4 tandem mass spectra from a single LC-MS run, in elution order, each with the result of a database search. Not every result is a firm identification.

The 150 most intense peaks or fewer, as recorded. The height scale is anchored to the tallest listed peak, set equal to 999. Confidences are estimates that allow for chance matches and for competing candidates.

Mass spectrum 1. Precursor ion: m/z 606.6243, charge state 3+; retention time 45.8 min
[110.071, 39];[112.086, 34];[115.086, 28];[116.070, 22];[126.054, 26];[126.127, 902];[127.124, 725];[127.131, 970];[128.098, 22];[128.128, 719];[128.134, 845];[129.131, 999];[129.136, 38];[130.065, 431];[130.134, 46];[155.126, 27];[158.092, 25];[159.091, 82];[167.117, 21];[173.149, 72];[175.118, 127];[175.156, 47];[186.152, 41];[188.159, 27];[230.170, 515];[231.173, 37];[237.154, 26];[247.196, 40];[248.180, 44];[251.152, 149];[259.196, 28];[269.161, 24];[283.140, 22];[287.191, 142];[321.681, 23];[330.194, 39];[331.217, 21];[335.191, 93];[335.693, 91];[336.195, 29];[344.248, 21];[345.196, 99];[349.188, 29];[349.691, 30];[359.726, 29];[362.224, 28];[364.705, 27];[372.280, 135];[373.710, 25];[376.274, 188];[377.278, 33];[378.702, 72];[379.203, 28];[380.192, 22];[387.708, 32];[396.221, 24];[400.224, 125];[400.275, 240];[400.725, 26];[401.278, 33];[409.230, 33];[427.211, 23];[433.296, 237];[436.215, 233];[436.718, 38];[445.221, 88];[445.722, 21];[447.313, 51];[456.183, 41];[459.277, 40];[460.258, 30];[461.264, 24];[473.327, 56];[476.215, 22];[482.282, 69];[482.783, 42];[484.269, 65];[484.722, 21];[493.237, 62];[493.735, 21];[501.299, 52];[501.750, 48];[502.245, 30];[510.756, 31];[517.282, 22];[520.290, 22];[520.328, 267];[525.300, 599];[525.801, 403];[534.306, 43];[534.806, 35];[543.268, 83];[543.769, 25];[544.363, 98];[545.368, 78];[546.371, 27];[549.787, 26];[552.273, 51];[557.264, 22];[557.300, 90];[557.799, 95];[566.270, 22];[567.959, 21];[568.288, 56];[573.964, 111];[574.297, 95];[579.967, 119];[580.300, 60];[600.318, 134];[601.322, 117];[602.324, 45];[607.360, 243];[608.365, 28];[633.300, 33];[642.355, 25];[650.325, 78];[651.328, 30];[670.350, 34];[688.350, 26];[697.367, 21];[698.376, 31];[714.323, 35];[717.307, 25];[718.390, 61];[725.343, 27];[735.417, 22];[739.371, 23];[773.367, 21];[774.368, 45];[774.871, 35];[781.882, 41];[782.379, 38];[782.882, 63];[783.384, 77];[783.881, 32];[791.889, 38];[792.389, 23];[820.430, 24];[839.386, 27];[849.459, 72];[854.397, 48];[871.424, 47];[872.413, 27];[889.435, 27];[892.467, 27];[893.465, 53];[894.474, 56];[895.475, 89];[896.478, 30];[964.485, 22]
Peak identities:
| m/z | ion |
|---|---|
| 376.274 | y1 |
| 433.296 | y2 |
| 520.328 | y3 |
| 735.417 | y5 |
| 849.459 | y6 |
| 964.485 | y7 |
| 345.196 | b1 |
| 501.299 | b2 |
| 251.152 | b2 2+ |
| 718.390 | y5-NH3 |
| 688.350 | y10-H3PO4 2+ |
| 484.269 | b2-NH3 |
| 670.350 | b3-NH3 |
| 378.702 | b4-H3PO4 2+ |
| 871.424 | b5-H3PO4 |
| 436.215 | b5-H3PO4 2+ |
| 493.237 | b6-H3PO4 2+ |
| 557.264 | b7-H3PO4 2+ |
| 573.964 | p-H3PO4 3+ |
| 112.086 | Imm-R-NH3 |
| 159.091 | Imm-W |
| 230.170 | cleaved tag |
| 126.127 | tag reporter |
| 127.124 | tag reporter |
| 127.131 | tag reporter |
| 128.128 | tag reporter |
| 128.134 | tag reporter |
| 129.131 | tag reporter |
| 129.136 | tag reporter |
| 130.134 | tag reporter |
| 231.173 | cleaved tag 13C |
| 377.278 | y1 13C |
| 379.203 | b4-H3PO4 2+ 13C |
| 436.718 | b5-H3PO4 2+ 13C |
| 493.735 | b6-H3PO4 2+ 13C |
| 574.297 | p-H3PO4 3+ 13C |
Proposed sequence: [+229.1629]-DRWS[+79.9663]DNQSSGK[+229.1629]
Probability: 0.95
Other candidates: none in contention

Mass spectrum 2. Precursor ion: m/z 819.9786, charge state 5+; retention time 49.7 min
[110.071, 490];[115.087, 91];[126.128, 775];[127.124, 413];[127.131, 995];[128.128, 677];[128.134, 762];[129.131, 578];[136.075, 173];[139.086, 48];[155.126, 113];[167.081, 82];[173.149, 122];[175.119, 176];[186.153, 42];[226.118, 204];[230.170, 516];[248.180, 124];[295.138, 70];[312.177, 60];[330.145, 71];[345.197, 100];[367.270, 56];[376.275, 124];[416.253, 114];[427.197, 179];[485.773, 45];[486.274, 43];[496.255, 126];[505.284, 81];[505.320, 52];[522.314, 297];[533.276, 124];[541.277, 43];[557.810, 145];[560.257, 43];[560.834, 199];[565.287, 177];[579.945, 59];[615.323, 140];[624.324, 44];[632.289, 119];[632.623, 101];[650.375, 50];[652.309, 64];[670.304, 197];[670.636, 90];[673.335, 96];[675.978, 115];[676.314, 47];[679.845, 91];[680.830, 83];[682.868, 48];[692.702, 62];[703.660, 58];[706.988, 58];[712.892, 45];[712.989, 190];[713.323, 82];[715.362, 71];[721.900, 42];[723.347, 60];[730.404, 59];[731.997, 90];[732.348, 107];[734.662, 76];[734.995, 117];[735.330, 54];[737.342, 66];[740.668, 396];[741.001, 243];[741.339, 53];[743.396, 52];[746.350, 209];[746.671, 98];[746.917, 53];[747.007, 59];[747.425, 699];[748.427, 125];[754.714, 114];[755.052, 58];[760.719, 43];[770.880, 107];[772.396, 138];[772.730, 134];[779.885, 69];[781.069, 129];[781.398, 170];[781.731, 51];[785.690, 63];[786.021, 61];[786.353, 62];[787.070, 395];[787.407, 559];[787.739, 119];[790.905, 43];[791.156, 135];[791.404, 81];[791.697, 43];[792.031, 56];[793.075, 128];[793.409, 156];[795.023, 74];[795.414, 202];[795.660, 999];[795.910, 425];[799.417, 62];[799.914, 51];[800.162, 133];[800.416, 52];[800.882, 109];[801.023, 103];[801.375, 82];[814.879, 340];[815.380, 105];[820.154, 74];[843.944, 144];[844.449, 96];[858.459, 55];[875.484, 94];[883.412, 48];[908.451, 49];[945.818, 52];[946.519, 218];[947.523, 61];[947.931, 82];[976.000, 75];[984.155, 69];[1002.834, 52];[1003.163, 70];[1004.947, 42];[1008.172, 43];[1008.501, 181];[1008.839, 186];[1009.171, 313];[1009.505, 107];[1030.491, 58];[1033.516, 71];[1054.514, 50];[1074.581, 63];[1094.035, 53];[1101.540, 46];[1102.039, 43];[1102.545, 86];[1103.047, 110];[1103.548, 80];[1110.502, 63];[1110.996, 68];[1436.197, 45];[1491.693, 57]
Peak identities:
| m/z | ion |
|---|---|
| 175.119 | y1 |
| 312.177 | y2 |
| 522.314 | y4 |
| 650.375 | y5 |
| 747.425 | y6 |
| 875.484 | y7 |
| 946.519 | y8 |
| 1074.581 | y9 |
| 533.276 | b3 |
| 565.287 | b8 2+ |
| 680.830 | b11 2+ |
| 1491.693 | b12 |
| 746.350 | b12 2+ |
| 814.879 | b13 2+ |
| 883.412 | b14 2+ |
| 947.931 | b15 2+ |
| 632.289 | b15 3+ |
| 1004.947 | b16 2+ |
| 670.304 | b16 3+ |
| 712.989 | b17 3+ |
| 746.671 | b18 3+ |
| 801.023 | b19 3+ |
| 730.404 | y6-NH3 |
| 858.459 | y7-NH3 |
| 737.342 | b12-H2O 2+ |
| 1110.502 | b18-H2O 2+ |
| 505.284 | a3 |
| 110.071 | Imm-H |
| 136.075 | Imm-Y |
| 230.170 | cleaved tag |
| 126.128 | tag reporter |
| 127.124 | tag reporter |
| 127.131 | tag reporter |
| 128.128 | tag reporter |
| 128.134 | tag reporter |
| 129.131 | tag reporter |
| 632.623 | b15 3+ 13C |
| 670.636 | b16 3+ 13C |
| 713.323 | b17 3+ 13C |
| 747.007 | b18 3+ 13C |
| 748.427 | y6 13C |
| 815.380 | b13 2+ 13C |
| 947.523 | y8 13C |
| 1110.996 | b18-H2O 2+ 13C |
Proposed sequence: [+229.1629]-SSEPVREDSSGMHHENQTYPPY[+79.9663]SPQAQPQPIHR
Probability: 0.35
Other candidates: [+229.1629]-SSEPVREDSSGMHHENQTY[+79.9663]PPYSPQAQPQPIHR (prob. 0.30); [+229.1629]-SSEPVREDSSGMHHENQTYPPYS[+79.9663]PQAQPQPIHR (prob. 0.25); [+229.1629]-SSEPVREDSSGMHHENQT[+79.9663]YPPYSPQAQPQPIHR (prob. 0.10)
The site of the modification is ambiguous.

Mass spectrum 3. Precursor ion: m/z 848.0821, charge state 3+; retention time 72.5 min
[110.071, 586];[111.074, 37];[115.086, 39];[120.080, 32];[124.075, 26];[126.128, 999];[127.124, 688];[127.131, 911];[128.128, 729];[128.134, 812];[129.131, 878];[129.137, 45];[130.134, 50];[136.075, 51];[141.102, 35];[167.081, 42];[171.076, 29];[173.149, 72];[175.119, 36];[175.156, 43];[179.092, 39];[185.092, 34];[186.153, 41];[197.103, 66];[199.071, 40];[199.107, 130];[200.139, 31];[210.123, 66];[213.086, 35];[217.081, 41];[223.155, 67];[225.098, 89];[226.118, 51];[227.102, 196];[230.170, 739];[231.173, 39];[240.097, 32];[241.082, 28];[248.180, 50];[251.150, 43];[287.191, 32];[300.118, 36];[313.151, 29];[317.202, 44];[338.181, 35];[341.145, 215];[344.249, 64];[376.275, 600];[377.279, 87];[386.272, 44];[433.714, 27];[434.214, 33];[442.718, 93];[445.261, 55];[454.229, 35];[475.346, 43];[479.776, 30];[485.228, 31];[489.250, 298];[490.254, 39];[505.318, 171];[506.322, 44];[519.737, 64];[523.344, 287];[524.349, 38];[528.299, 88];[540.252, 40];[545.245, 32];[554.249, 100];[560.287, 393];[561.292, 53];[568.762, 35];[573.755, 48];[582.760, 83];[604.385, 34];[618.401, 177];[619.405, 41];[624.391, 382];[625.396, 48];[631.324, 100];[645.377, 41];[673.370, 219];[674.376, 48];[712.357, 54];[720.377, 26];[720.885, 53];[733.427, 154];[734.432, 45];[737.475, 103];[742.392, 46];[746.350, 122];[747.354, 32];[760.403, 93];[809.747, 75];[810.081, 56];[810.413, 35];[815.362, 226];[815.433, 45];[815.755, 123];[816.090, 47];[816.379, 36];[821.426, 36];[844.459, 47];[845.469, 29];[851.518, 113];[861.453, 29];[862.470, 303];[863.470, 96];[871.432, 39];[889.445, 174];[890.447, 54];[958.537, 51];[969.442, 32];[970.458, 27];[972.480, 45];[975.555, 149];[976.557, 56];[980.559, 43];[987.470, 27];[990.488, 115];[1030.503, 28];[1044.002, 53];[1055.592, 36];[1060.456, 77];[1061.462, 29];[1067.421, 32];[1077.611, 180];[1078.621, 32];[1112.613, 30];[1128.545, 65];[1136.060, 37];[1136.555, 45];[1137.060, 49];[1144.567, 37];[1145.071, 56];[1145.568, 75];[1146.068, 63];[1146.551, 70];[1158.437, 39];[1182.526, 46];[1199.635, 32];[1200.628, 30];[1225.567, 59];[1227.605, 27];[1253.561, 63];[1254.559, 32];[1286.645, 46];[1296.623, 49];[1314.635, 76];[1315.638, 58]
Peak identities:
| m/z | ion |
|---|---|
| 376.275 | y1 |
| 505.318 | y2 |
| 618.401 | y3 |
| 733.427 | y4 |
| 862.470 | y5 |
| 975.555 | y6 |
| 1112.613 | y7 |
| 1199.635 | y8 |
| 287.191 | b1 |
| 489.250 | b3 |
| 560.287 | b4 |
| 673.370 | b5 |
| 760.403 | b6 |
| 889.445 | b7 |
| 990.488 | b8 |
| 844.459 | y5-H2O |
| 742.392 | b6-H2O |
| 871.432 | b7-H2O |
| 972.480 | b8-H2O |
| 1146.551 | b10-H3PO4 |
| 645.377 | a5 |
| 861.453 | a7 |
| 338.181 | int. SHI |
| 110.071 | Imm-H |
| 230.170 | cleaved tag |
| 126.128 | tag reporter |
| 127.124 | tag reporter |
| 127.131 | tag reporter |
| 128.128 | tag reporter |
| 128.134 | tag reporter |
| 129.131 | tag reporter |
| 129.137 | tag reporter |
| 130.134 | tag reporter |
| 111.074 | Imm-H 13C |
| 231.173 | cleaved tag 13C |
| 377.279 | y1 13C |
| 490.254 | b3 13C |
| 506.322 | y2 13C |
| 561.292 | b4 13C |
| 619.405 | y3 13C |
| 674.376 | b5 13C |
| 734.432 | y4 13C |
| 845.469 | y5-H2O 13C |
| 863.470 | y5 13C |
| 890.447 | b7 13C |
| 976.557 | y6 13C |
| 1200.628 | y8 13C |
Proposed sequence: [+229.1629]-GSDALSETSS[+79.9663]VSHIEDLEK[+229.1629]
Probability: 0.50
Other candidates: [+229.1629]-GSDALSETS[+79.9663]SVSHIEDLEK[+229.1629] (prob. 0.35); [+229.1629]-GSDALSETSSVS[+79.9663]HIEDLEK[+229.1629] (prob. 0.10)
The site of the modification is ambiguous.

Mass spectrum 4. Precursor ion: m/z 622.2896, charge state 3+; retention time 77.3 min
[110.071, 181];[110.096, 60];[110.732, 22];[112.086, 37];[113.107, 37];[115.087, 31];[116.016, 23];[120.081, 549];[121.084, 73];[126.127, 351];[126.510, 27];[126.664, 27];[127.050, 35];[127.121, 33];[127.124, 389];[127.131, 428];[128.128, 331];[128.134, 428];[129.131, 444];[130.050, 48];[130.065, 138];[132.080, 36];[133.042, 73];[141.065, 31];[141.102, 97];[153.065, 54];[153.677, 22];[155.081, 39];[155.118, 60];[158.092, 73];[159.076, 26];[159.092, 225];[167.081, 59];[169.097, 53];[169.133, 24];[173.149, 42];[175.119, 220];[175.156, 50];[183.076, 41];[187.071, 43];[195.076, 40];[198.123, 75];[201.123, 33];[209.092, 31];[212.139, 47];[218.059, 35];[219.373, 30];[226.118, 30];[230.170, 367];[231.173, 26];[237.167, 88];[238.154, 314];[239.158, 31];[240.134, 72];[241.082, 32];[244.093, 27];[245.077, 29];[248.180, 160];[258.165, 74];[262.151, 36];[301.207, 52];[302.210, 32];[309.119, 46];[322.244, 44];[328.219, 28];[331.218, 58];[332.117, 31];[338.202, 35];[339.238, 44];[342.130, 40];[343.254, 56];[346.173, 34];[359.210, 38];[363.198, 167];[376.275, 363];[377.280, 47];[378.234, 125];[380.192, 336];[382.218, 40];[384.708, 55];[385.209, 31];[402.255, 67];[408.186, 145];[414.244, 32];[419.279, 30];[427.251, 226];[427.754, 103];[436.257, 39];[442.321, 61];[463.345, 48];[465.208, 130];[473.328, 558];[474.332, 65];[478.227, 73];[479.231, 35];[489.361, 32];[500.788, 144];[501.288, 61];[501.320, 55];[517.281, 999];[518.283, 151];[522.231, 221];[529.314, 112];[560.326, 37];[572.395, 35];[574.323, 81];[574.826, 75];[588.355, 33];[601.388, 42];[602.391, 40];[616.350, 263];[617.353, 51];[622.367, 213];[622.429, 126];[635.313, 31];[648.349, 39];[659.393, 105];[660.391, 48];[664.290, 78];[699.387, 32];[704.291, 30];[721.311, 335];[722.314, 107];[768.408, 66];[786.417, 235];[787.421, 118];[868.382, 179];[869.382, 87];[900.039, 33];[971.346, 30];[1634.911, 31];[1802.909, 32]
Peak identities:
| m/z | ion |
|---|---|
| 175.119 | y1 |
| 262.151 | y2 |
| 363.198 | y3 |
| 478.227 | y4 |
| 664.290 | y6 |
| 721.311 | y7 |
| 868.382 | y8 |
| 331.218 | b1 |
| 402.255 | b2 |
| 517.281 | b3 |
| 616.350 | b4 |
| 158.092 | y1-NH3 |
| 346.173 | y3-NH3 |
| 704.291 | y7-NH3 |
| 699.387 | b5-H2O |
| 786.417 | b6-H3PO4 |
| 588.355 | a4 |
| 244.093 | int. GGE |
| 112.086 | Imm-R-NH3 |
| 120.081 | Imm-F |
| 230.170 | cleaved tag |
| 126.127 | tag reporter |
| 127.121 | tag reporter |
| 127.124 | tag reporter |
| 127.131 | tag reporter |
| 128.128 | tag reporter |
| 128.134 | tag reporter |
| 129.131 | tag reporter |
| 121.084 | Imm-F 13C |
| 231.173 | cleaved tag 13C |
| 479.231 | y4 13C |
| 518.283 | b3 13C |
| 617.353 | b4 13C |
| 722.314 | y7 13C |
| 787.421 | b6-H3PO4 13C |
| 869.382 | y8 13C |
Proposed sequence: [+229.1629]-TADVTS[+79.9663]LFGGEDTSR
Probability: 0.60
Other candidates: [+229.1629]-TADVT[+79.9663]SLFGGEDTSR (prob. 0.40)
The site of the modification is ambiguous.

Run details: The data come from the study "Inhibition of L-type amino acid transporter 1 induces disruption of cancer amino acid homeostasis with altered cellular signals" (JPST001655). The sample originates from Homo sapiens. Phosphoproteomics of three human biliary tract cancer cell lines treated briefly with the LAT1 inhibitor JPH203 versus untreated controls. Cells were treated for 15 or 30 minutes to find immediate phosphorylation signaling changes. Sample details: material: biliary tract cancer cells; strain: KKU-100; time: 15 min; extract: Fe(III)-IMAC phosphopeptide enrichment. Protease used: trypsin. The measurements were made on Q Exactive.